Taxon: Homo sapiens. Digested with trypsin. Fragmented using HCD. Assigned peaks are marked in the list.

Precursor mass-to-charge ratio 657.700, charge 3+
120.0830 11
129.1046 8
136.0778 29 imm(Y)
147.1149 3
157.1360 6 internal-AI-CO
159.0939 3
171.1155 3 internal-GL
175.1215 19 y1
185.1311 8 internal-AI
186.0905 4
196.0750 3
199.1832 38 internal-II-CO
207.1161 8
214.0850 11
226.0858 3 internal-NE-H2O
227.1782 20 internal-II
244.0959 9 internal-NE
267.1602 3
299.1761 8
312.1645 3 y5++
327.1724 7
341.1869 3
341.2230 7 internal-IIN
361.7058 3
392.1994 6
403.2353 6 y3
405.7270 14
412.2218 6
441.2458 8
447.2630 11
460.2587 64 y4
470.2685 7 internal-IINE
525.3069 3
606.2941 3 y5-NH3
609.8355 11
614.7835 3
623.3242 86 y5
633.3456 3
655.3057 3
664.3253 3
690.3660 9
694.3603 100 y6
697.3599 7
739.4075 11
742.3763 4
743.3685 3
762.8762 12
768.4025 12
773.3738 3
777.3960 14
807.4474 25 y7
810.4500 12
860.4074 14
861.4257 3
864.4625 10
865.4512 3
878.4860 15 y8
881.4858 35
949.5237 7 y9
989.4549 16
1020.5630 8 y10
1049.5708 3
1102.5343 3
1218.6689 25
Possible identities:
#1 VLPIINEATAAAIAYGLDR, 0.90
Formula: C89H147N23O27 | Backbone bonds with an ion: 9 of 18 | From protein: Putative heat shock 70 kDa protein 7 (HSPA7, P48741) | Organism: Homo sapiens | Residues the ladder does not order: V1-T9, L17-D18